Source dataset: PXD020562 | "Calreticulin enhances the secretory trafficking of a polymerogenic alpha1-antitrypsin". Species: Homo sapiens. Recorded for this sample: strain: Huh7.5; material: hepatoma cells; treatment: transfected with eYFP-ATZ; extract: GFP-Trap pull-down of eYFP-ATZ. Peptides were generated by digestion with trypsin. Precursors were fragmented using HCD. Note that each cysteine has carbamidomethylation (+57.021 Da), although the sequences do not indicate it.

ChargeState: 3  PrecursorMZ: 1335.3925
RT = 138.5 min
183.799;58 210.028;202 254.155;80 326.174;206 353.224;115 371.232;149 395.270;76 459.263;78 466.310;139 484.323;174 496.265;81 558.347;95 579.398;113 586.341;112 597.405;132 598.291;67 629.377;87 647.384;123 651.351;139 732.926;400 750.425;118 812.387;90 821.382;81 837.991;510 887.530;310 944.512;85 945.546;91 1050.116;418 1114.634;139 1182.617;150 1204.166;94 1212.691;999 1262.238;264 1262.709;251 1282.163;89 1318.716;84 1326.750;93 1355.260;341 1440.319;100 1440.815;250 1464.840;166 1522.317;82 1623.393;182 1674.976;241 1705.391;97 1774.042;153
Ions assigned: {"y5": 459.263, "y15": 1464.840, "y15++": 732.926, "y17 +PL": 1674.976, "y17++": 837.991, "y18 +V": 1774.042, "y18++": 887.530, "y21++ +PLD": 1050.116, "y22++ +E": 1114.634, "y24++ +PV": 1212.691, "y25++ +V": 1262.238, "y26++ +E": 1326.750, "y27++ +G": 1355.260, "y29++ +GI": 1440.319, "b4": 371.232, "b5 +L": 484.323, "b6 +L": 597.405, "b11": 1182.617, "y24-NH3++": 1204.166, "b3-H2O": 254.155, "b4-H2O": 353.224, "b5-H2O": 466.310, "b6-H2O": 579.398, "b9-H2O": 944.512, "b31-NH3++": 1623.393, "internal EVP": 326.174, "y29++ 13C": 1440.815}
Suggested sequence: LASVLLYSDYGIGEVPVEPLDVPLPSTIRPASPVAGSPK (90%)
Modified residues: none; Chemical formula: C184H295N43O56; Theoretical neutral mass: 4003.1558 Da; Bond coverage: 15 of 38; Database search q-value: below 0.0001; Species: Homo sapiens; Observed mass: 4003.156 Da; Stretches of unproven order: L1-V4, Y7-Y10, P16-V17, P19-D21, P23-L24, P25-V34, A35-K39